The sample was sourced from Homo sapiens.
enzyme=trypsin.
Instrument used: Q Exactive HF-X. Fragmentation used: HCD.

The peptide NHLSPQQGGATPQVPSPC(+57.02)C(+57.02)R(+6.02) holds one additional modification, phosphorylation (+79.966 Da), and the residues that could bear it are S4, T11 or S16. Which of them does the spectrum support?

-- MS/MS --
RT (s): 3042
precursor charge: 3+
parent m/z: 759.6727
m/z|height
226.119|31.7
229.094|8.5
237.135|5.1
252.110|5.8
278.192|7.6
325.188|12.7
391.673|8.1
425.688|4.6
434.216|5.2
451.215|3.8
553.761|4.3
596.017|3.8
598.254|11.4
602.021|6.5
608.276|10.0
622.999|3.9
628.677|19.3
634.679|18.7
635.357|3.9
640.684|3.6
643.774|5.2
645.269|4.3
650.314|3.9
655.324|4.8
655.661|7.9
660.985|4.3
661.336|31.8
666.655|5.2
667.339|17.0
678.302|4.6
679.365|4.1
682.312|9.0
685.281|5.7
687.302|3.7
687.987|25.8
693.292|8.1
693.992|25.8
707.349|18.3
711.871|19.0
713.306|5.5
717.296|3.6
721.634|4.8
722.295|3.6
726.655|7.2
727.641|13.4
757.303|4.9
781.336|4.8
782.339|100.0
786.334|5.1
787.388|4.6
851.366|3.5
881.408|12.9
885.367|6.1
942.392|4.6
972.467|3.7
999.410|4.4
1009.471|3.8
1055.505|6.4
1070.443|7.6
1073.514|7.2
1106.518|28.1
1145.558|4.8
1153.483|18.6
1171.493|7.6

There is a fit between b(6) at 757.303, b(7) at 885.367 and b(10) at 1070.443 and S4, and none between b(6) at 757.303, b(7) at 885.367 and b(10) at 1070.443 and T11. Localization to S4 is in line with y(6) at 782.339, y(7) at 881.408 and y(9) at 1106.518; localization to S16 is not. The site turns out to be S4: NHLS(+79.97)PQQGGATPQVPSPC(+57.02)C(+57.02)R(+6.02).

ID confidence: 0.99
Peaks accounted for:
ion	m/z
b(2)	252.110
internal-PQV	325.188
y(6)^2	391.673
b(4)-H3PO4	434.216
b(9)-H3PO4^2	451.215
y(9)^2	553.761
y(4)	598.254
y(5)	685.281
b(6)	757.303
y(6)	782.339
b(7)-H3PO4	787.388
y(7)	881.408
b(7)	885.367
b(8)	942.392
b(10)-H3PO4	972.467
b(9)	999.410
y(8)	1009.471
b(10)	1070.443
b(11)-H3PO4	1073.514
y(9)	1106.518
b(11)-H2O	1153.483
b(11)	1171.493